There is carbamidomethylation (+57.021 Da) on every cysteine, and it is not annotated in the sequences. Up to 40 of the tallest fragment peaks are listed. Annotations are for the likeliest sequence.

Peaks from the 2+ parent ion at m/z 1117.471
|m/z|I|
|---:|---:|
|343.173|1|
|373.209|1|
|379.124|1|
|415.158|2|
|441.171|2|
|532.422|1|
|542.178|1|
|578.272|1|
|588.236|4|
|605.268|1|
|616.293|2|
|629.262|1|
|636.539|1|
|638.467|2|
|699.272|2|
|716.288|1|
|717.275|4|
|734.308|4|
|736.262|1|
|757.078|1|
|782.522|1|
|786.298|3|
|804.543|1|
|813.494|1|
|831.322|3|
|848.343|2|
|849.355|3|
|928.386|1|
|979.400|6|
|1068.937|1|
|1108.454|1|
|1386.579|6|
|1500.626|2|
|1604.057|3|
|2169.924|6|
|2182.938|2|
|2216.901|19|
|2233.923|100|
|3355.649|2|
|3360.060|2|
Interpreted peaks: 373.209 y3, 441.171 b4-NH3, 588.236 b5-NH3, 605.268 b5, 616.293 y5, 716.288 b6-H2O, 717.275 b6-NH3, 734.308 b6, 831.322 b7-NH3, 848.343 b7, 928.386 b8-NH3, 979.400 y8, 1108.454 precursor-H2O++, 1386.579 y11, 1500.626 y12, 2233.923 precursor
Potential peptides:
1. QNTNFENPFYSEM(ox)ENEPK (confidence 90%)
Formula: C96H136N24O36S
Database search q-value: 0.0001
Observed mass: 2232.927 Da
Residues the ladder does not order: Q1-F5, P8-Y10, S11-M13, E14-N15, E16-K18

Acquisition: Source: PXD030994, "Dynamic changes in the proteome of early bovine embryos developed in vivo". Sample species: Bos taurus. The sample: strain: Holstein (donor dams); material: pooled embryos; setting: developed in vivo; time: blastocyst. Cleavage enzyme: trypsin. Instrument = timsTOF Pro.